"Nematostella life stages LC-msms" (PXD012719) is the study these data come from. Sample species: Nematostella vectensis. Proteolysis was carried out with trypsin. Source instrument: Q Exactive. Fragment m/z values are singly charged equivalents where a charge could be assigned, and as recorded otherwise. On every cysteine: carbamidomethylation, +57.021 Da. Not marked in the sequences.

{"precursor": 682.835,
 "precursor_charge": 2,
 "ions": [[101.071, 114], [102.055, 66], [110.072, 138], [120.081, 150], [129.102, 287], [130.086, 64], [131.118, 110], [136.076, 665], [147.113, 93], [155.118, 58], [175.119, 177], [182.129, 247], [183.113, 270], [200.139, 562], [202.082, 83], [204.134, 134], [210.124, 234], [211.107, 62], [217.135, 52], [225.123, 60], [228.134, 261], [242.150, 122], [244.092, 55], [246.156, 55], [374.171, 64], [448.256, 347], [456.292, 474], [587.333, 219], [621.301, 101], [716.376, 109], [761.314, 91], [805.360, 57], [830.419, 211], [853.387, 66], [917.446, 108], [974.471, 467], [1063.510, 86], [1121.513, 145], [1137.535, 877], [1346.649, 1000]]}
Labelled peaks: 175.119 is y1; 246.156 is y2; 456.292 is y4; 587.333 is y5; 716.376 is y6; 830.419 is y7; 917.446 is y8; 974.471 is y9; 1137.535 is y10; 228.134 is b2; 210.124 is b2-H2O; 211.107 is b2-NH3; 374.171 is b3-NH3; 761.314 is b7-NH3; 101.071 is a1; 200.139 is a2; 202.082 is SN internal; 244.092 is NE internal; 102.055 is Imm-E; 136.076 is Imm-Y
Candidates, best first:
1. QVYGSNEMPLAR - secure, 99%
Chemical formula: C58H93N17O19S; Calculated mass: 1363.6554 Da; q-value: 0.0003; Protein match: Calcium-transporting ATPase (NEMVEDRAFT_v1g166010, A7S3H9); Species: Nematostella vectensis; Residues whose order the peaks leave open: Q1-V2, P9-L10